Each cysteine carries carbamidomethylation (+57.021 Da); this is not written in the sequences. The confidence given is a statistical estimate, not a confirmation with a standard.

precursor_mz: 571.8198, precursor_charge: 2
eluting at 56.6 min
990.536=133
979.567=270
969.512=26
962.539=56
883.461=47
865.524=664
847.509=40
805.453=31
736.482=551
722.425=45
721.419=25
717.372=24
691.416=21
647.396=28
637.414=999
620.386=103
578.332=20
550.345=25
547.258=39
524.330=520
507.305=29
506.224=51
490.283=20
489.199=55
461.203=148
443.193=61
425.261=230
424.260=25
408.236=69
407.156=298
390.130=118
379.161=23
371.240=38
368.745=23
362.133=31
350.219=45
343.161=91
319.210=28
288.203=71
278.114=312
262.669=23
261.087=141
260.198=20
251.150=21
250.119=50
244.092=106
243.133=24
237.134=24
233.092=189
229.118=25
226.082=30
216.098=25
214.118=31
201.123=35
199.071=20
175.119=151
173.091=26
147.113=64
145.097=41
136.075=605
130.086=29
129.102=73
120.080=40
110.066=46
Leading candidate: YNEVIVHLR
Confidence: almost certain
Close rivals: n/a
Modified residues: none
Elemental formula: C52H83N15O14
Theoretical neutral mass: 1141.6244 Da
Mass error: +0.6 ppm
Bonds covered: 8 of 8
Source protein: aralkylamine N-acetyltransferase (g.12878, A0A1B6FHD1)
Precursor neutral mass: 1141.625 Da
Order not shown by the fragments: none
Peak identities:
637.414: y5
865.524: y7
136.075: immonium Y
736.482: y6
524.330: y4
278.114: b2
407.156: b3
979.567: y8
425.261: y3
175.119: y1
261.087: b2-NH3
390.130: b3-NH3
244.092: int. NE
620.386: y5-NH3
343.161: int. NEV
288.203: y2
408.236: y3-NH3
962.539: y8-NH3
489.199: b4-NH3
506.224: b4
250.119: a2
350.219: int. IVH
847.509: y7-H2O
201.123: int. EV-CO
226.082: int. NE-H2O
507.305: y4-NH3
319.210: y5++
229.118: int. EV
424.260: y7-H2O++
216.098: int. NE-CO
237.134: int. VH
379.161: a3
368.745: y6++
262.669: y4++
251.150: int. HL
490.283: y8++

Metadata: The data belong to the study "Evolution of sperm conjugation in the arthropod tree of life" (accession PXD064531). Enzymatic digestion was performed using trypsin. Instrument | Orbitrap Fusion Lumos.